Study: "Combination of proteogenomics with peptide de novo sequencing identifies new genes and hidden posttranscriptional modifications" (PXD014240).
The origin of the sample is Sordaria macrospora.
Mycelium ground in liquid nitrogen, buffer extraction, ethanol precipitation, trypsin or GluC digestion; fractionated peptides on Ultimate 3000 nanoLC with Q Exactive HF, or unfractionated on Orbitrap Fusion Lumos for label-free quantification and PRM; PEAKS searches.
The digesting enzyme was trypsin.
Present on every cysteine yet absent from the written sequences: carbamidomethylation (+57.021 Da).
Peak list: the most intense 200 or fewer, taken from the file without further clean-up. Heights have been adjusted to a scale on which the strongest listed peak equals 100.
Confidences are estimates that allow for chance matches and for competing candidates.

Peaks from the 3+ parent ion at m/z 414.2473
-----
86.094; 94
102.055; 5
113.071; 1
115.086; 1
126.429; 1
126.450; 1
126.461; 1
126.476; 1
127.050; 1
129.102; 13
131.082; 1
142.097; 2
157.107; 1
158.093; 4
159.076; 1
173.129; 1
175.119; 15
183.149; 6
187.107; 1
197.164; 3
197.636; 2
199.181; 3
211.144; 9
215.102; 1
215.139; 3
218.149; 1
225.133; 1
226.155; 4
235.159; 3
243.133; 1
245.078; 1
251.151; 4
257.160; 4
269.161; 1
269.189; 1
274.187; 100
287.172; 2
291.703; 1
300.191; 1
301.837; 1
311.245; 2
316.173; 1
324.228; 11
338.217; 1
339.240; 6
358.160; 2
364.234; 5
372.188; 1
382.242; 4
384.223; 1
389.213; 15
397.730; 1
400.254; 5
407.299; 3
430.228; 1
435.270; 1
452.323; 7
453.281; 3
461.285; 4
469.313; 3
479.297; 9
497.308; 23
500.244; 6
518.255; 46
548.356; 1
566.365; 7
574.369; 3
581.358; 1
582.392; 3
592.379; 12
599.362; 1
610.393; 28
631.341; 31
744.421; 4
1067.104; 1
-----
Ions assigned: 175.119 y1, 274.187 y2, 389.213 y3, 518.255 y4, 631.341 y5, 316.173 y5^2, 744.421 y6, 159.076 b2, 287.172 b3, 384.223 b4, 497.308 b5, 610.393 b6, 157.107 y1-H2O, 158.093 y1-NH3, 257.160 y2-NH3, 372.188 y3-NH3, 500.244 y4-H2O, 269.161 b3-H2O, 479.297 b5-H2O, 592.379 b6-H2O, 131.082 a2, 469.313 a5, 183.149 int. PI-CO, 187.107 int. DV-CO, 211.144 int. PI, 215.102 int. DV, 215.139 int. IE-CO, 226.155 int. KP, 243.133 int. IE, 245.078 int. ED, 324.228 int. PIL, 339.240 int. KPI, 358.160 int. IED, 452.323 int. KPIL, 102.055 immonium E
Likeliest peptide: GTKPILIEDVR - 0.99
Molecular formula: C55H97N15O17
Calculated monoisotopic mass: 1239.7187 Da
Mass error: +1.1 ppm
Share of listed intensity explained: 67%
Bond coverage: 9 of 10
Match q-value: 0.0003
Protein's organism: Sordaria macrospora
Residues whose order the peaks leave open: G1-T2